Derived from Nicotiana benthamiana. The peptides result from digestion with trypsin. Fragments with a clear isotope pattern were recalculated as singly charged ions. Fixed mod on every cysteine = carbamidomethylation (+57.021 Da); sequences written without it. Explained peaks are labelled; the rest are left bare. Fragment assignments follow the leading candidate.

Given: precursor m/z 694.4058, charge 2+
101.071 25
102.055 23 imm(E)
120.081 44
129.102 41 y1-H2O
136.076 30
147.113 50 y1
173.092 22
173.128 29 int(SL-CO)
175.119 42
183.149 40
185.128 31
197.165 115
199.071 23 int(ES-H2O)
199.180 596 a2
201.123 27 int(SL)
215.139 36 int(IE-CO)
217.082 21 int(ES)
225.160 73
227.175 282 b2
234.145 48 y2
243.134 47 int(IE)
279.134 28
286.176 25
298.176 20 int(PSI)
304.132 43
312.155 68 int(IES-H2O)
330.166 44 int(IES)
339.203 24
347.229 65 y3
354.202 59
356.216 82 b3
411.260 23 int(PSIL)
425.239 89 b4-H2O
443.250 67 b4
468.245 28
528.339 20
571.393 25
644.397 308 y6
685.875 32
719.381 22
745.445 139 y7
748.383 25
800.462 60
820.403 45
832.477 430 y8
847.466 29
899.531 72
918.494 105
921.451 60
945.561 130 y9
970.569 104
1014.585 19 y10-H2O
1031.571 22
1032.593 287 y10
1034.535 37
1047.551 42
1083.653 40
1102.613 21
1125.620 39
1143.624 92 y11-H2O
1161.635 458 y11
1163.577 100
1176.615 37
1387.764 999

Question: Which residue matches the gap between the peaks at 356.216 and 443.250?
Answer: Delta = 87.034; match: serine (S) (residue mass 87.032).

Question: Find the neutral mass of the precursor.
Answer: Result 1386.797 Da; calc: (m/z − 1.00728) × 2.

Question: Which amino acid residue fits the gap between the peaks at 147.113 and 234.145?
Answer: That is a gap of 87.032, so it matches serine (S) (residue mass 87.032).

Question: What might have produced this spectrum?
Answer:
  LIESLSTPSILSK (prob. 99%)

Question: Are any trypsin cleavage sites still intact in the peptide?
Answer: Zero missed sites.

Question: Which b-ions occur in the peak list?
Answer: b2, b3 and b4.